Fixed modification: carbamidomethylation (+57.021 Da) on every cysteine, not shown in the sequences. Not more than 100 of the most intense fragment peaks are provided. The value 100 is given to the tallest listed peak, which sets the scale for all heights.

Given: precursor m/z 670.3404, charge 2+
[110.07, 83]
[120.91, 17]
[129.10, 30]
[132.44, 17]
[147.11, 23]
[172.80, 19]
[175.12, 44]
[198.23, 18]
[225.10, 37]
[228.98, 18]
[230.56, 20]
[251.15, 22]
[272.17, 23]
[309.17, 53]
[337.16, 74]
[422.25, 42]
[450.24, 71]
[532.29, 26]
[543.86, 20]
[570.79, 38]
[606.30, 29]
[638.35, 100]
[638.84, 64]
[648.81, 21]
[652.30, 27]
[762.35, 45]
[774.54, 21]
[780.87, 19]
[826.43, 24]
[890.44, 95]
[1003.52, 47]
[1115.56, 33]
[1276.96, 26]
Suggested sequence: GAAHLKDDIM[+15.9949]PR - almost certain
Modifications: oxidation on M10
Formula: C56H94N18O18S
Calculated monoisotopic mass: 1338.6714 Da
Precursor error: -3.9 ppm
Backbone bonds with an ion: 8 of 11
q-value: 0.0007
Order not shown by the fragments: G1-A2, I9-M10
Matched peaks: y7 (890.44) | imm H (110.07) | b4 (337.16) | b5 (450.24) | a4 (309.17) | y8 (1003.52) | y6 (762.35) | y1 (175.12) | y9^2+ (570.79) | y10^2+ (606.30) | y4 (532.29) | y2 (272.17) | internal HL (251.15)

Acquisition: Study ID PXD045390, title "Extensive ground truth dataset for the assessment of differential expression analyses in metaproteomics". enzyme=trypsin. Acquisition: HCD on Orbitrap Exploris 480.